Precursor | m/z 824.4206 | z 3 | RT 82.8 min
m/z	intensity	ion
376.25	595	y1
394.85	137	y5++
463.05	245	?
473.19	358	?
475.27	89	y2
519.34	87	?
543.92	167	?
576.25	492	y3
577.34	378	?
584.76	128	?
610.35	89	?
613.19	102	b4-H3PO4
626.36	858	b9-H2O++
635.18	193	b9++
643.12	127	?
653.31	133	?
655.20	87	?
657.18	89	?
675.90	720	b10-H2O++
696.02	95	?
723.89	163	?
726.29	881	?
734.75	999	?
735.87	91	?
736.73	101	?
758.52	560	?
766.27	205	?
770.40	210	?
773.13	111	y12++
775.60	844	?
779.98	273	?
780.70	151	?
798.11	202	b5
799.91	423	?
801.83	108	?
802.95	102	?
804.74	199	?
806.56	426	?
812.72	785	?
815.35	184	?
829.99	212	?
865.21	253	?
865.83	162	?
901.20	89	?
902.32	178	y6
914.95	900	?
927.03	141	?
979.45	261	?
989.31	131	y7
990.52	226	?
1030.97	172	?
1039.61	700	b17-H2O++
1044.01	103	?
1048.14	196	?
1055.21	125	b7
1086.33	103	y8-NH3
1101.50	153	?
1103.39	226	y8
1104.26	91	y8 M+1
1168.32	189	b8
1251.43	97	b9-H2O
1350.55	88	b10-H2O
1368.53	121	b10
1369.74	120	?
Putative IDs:
1. (tmt)-SNS(ph)LSEQLTVNSNPDTVK(tmt) (0.60)
2. (tmt)-SNSLS(ph)EQLTVNSNPDTVK(tmt) (0.25)
3. (tmt)-S(ph)NSLSEQLTVNSNPDTVK(tmt) (0.10)
These differ only in where the modification sits.
Species: Mus musculus
Neutral mass: 2470.240 Da

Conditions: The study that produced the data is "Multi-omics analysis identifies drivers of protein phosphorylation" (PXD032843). The analysed material came from Mus musculus. Sample conditions: strain: Collaborative Cross strains (mixed in multiplex); material: liver; treatment: fasted 6 hours; extract: Fe-NTA phosphopeptide enrichment; multiplexed samples: male and female mice of 58 Collaborative Cross strains plus pooled reference. The digestion used trypsin. Precursor fragmentation: CID. Expect fragment mass errors of up to 0.5 m/z.